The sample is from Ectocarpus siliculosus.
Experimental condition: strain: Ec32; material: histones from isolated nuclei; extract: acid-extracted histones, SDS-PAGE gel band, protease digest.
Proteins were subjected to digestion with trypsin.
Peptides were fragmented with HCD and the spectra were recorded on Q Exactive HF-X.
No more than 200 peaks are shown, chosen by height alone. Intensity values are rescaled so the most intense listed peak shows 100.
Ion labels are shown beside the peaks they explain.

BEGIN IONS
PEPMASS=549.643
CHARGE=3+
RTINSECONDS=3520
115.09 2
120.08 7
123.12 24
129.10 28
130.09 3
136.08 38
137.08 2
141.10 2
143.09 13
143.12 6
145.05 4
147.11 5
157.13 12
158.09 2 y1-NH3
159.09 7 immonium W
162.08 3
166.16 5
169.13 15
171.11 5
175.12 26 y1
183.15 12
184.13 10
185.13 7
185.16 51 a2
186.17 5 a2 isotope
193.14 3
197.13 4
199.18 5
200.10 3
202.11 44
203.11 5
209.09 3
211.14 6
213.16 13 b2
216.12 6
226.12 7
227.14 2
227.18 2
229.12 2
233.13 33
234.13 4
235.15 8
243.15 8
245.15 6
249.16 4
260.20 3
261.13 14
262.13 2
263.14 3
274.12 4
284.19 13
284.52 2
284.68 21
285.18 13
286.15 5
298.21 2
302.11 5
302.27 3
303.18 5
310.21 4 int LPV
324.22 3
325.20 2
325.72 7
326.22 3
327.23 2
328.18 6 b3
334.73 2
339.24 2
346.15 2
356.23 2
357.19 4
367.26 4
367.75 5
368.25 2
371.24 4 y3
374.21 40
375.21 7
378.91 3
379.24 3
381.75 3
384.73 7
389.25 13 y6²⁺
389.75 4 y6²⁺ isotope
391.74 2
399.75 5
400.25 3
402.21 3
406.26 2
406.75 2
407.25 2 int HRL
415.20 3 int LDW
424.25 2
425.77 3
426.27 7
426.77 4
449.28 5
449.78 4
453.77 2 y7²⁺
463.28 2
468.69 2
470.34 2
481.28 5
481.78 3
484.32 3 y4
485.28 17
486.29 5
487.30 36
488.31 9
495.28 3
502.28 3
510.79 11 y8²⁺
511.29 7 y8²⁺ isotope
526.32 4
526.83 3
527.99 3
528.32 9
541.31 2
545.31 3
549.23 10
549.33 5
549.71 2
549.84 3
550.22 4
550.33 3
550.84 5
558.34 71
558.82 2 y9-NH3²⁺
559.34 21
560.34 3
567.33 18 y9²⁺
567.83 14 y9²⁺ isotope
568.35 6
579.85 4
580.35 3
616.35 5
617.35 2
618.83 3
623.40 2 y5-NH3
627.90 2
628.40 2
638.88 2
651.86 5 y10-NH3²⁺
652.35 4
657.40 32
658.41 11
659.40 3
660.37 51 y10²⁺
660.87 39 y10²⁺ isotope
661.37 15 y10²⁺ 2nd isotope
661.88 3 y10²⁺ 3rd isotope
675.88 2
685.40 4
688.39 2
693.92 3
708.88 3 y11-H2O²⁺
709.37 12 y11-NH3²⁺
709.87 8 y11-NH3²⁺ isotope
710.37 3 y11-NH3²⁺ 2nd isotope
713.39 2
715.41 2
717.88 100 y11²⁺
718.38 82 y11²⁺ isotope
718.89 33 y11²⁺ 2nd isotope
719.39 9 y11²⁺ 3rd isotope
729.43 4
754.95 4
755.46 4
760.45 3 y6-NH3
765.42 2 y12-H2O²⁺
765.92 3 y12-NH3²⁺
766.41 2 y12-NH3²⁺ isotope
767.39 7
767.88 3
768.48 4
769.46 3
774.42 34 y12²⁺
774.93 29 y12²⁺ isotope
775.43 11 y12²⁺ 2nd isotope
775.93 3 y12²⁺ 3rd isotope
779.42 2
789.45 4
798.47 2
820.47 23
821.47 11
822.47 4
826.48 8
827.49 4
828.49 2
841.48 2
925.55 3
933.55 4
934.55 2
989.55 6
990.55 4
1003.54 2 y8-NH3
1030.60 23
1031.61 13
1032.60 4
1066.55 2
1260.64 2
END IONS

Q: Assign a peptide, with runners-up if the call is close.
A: VLDWLNEHRLPVR
Reliability: almost certain
Close rivals: none
Probably co-isolated: M(+15.99)LLNKPIYVALAQR/3 at m/z 549.32, with b2 261.13, y2 303.18, b3 374.21, y4 487.30, y5 558.34, b5 616.35, y6 657.40, y7 820.47, b7 826.48, y8 933.55, b8 989.55, y9 1030.60